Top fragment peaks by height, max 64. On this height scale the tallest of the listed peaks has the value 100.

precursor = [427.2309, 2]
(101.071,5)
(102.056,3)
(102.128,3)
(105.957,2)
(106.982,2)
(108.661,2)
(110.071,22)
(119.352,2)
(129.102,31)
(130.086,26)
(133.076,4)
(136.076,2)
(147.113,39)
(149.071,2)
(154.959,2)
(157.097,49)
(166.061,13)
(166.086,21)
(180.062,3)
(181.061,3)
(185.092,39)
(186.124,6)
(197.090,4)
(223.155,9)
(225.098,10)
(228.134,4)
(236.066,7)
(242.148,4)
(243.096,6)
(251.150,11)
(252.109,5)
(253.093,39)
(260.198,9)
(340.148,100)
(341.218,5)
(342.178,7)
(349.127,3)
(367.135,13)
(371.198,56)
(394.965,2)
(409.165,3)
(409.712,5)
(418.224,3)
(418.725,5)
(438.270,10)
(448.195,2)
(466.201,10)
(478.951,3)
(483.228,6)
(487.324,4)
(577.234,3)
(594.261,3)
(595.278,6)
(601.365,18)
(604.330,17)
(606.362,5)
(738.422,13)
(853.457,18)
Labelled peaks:
101.07	Imm-Q
110.07	Imm-H
129.10	y1-18
130.09	y1-17
147.11	y1
225.10	a2
253.09	b2
260.20	y2
341.22	int. VQI
342.18	int. NVQ
349.13	b3-18
367.14	b3
418.22	parent-18^2
448.20	b4-18
466.20	b4
487.32	y4
577.23	b5-17
594.26	b5
601.37	y5
738.42	y6
Call: DHNVQIK
Estimated probability: 99%
Also possible: none close
PTMs: none
Theoretical neutral mass: 852.4454 Da
Precursor error: +2.2 ppm
Explained intensity: 37%
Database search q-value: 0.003
Protein match: Vigilin (hdlbpa, A0A8M2BDG6)
Protein positions: 905-911
Organism: Danio rerio
Precursor neutral mass: 852.447 Da
Order not shown by the fragments: none

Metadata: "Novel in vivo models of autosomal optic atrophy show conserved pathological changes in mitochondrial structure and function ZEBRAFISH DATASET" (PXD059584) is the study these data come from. Species: Danio rerio. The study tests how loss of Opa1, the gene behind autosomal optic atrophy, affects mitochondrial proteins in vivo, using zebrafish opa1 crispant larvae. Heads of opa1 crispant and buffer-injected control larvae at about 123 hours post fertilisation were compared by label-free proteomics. Recorded for this sample: material: larval heads. The protein sample was treated with trypsin for digestion. The experiment used Q Exactive as its mass spectrometer. The software merged each recognised isotope cluster into one peak at charge 1.